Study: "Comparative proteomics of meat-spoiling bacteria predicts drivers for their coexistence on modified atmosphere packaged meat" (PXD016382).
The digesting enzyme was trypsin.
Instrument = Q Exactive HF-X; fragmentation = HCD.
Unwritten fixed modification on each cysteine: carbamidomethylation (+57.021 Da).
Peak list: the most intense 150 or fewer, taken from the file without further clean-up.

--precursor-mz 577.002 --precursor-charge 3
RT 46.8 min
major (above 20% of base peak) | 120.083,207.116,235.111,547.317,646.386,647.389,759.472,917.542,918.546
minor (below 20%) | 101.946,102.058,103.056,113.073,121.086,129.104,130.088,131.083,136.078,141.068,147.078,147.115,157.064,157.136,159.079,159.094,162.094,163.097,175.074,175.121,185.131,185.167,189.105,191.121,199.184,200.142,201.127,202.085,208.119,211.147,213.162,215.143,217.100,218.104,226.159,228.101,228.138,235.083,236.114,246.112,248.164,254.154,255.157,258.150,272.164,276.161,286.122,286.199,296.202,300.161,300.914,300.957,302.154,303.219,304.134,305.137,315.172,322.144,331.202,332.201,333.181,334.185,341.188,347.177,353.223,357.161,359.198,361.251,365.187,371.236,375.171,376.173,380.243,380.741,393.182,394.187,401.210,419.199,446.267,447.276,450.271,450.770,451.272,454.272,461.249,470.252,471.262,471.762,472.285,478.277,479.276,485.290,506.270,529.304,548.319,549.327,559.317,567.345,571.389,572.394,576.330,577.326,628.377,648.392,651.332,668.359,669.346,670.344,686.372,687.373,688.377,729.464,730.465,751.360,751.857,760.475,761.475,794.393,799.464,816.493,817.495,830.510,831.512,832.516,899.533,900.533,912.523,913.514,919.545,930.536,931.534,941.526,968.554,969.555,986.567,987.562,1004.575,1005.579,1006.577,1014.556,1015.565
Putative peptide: KWAVSNINSGTPLLTK, probability 0.90
Mods: none
Formula: C78H129N21O23
Calculated monoisotopic mass: 1727.9570 Da
Backbone bonds with an ion: 9 of 15
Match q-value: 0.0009
Protein match: Class I SAM-dependent rRNA methyltransferase (rlmI, A0A1D2K448)
Position in protein: 6-21
Fragment matches:
| m/z | ion |
|---|---|
| 129.10 | y1-H2O |
| 130.09 | y1-NH3 |
| 147.12 | y1 |
| 159.09 | immonium W |
| 248.16 | y2 |
| 286.20 | y5²⁺ |
| 361.25 | y3 |
| 485.29 | b4 |
| 571.39 | y5 |
| 572.39 | y5 13C |
| 668.36 | b6-H2O |
| 669.35 | b6-NH3 |
| 670.34 | b6-NH3 13C |
| 686.37 | b6 |
| 687.37 | b6 13C |
| 688.38 | b6 13C2 |
| 729.46 | y7 |
| 730.47 | y7 13C |
| 799.46 | y8-NH3 |
| 816.49 | y8 |
| 817.50 | y8 13C |
| 912.52 | y9-H2O |
| 913.51 | y9-NH3 |
| 930.54 | y9 |
| 931.53 | y9 13C |
Looks chimeric with: FSSAIVTLGEK (2+), giving b2 235.11, y2 276.16, b3 322.14, y3 333.18, b4 393.18, y4 446.27, b5 506.27, y5 547.32, y6 646.39, y7 759.47, y8 830.51, y9 917.54, y10 1004.58